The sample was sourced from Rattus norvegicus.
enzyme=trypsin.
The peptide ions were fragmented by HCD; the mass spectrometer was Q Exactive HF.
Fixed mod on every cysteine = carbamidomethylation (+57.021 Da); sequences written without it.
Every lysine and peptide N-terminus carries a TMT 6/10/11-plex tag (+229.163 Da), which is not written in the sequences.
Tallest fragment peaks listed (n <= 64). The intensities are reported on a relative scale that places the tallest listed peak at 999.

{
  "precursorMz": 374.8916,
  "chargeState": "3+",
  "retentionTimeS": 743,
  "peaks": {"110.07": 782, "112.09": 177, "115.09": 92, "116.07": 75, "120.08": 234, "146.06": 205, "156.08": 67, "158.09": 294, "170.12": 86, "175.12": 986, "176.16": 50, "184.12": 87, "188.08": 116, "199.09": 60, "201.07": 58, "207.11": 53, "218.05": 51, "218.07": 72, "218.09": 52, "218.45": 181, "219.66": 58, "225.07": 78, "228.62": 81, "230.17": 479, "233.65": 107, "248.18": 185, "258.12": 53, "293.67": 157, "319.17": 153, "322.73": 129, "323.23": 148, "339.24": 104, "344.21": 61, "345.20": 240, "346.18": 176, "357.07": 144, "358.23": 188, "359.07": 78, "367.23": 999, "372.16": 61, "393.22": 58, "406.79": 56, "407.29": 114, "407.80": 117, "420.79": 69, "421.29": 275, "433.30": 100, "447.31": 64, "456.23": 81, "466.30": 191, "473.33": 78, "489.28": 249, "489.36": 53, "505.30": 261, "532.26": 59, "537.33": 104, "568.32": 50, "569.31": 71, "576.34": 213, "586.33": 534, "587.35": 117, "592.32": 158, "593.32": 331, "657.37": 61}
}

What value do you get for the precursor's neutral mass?
In daltons, 1121.653, from (m/z − 1.00728) × 3.

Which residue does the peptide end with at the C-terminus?
Arginine, written R.

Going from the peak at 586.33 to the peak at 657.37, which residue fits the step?
The two peaks differ by 71.04; this matches alanine (A), residue mass 71.04.

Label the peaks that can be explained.
175.12 is y1, 489.28 is y4, 586.33 is y5, 293.67 is y5²⁺, 657.37 is y6, 367.23 is b1, 184.12 is b1²⁺, 466.30 is b2, 233.65 is b2²⁺, 537.33 is b3, 158.09 is y1-NH3, 568.32 is y5-H2O, 569.31 is y5-NH3, 339.24 is a1, 110.07 is H immonium, 112.09 is R-NH3 immonium, 230.17 is whole tag

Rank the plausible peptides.
HVAPSNLR, probability 98%

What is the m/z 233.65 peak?
That's b2²⁺ at m/z 233.65, in other words the first 2 residues (HV), charge 2+.

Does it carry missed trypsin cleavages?
Zero.

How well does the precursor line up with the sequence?
The error is +1.9 ppm, given a calculated m/z of 374.8909.

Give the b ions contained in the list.
b1, b2 and b3.